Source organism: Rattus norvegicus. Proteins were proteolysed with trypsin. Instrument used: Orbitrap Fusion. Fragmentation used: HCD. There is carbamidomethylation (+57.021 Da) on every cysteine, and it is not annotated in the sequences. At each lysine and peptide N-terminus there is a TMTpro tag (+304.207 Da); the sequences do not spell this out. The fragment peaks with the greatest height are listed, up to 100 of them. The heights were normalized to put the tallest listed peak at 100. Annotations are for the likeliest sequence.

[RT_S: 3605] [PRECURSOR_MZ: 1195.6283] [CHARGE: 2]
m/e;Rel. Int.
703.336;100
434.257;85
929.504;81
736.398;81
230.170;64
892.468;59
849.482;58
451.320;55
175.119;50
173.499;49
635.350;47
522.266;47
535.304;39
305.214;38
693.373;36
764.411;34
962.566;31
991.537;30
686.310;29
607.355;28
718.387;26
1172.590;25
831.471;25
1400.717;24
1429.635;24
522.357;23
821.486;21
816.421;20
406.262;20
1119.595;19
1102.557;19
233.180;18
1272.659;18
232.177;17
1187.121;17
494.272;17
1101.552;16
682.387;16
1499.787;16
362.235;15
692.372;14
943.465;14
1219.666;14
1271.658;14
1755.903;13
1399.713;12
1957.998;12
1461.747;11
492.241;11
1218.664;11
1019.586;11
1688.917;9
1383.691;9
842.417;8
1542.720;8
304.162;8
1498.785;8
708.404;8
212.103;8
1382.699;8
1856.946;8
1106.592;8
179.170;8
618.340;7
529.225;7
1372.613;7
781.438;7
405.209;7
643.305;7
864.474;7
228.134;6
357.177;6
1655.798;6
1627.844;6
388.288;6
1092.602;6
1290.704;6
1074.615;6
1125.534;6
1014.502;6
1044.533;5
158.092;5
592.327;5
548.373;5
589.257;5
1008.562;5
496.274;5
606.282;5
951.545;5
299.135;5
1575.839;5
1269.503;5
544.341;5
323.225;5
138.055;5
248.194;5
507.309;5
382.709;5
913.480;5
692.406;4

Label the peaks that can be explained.
* 175.119 = y1 +R
* 304.162 = y2 +E
* 405.209 = y3 +T
* 492.241 = y4 +S
* 606.282 = y5 +N
* 703.336 = y6 +P
* 816.421 = y7 +L
* 929.504 = y8 +L
* 1044.533 = y9 +D
* 1101.552 = y10 +G
* 1172.590 = y11 +A
* 1271.658 = y12 +V
* 1399.713 = y13 +Q
* 1498.785 = y14 +V
* 434.257 = b1 +E
* 535.304 = b2 +T
* 693.373 = b4 +TG
* 764.411 = b5 +A
* 892.468 = b6 +Q
* 991.537 = b7 +V
* 1119.595 = b8 +Q
* 1218.664 = b9 +V
* 1461.747 = b12 +AGD
* 158.092 = y1-NH3
* 589.257 = y5-NH3
* 686.310 = y6-NH3
* 1382.699 = y13-NH3
* 618.340 = b3-H2O
* 406.262 = a1
* 507.309 = a2
* 864.474 = a6
* 1187.121 = precursor-NH3++
* 212.103 = internal PN
* 228.134 = internal QV
* 299.135 = internal PNS
* 357.177 = internal AGDL
* 529.225 = internal PNSTE
* 305.214 = tag ion
* 1102.557 = y10 M+1
* 1219.666 = b9 M+1
* 1272.659 = y12 M+1
* 1383.691 = y13-NH3 M+1

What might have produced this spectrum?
{"ETTGAQVQVAGDLLPNSTER": "99%"}

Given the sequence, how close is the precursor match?
Error in ppm: +0.4 (calculated m/z 1195.6278).

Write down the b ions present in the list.
b1, b2, b4, b5, b6, b7, b8, b9 and b12.

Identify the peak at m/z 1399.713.
The ion y13 gives the peak at m/z 1399.713; it corresponds to the last 13 residues (QVAGDLLPNSTER), charge 1+.

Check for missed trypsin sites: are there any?
Zero missed sites.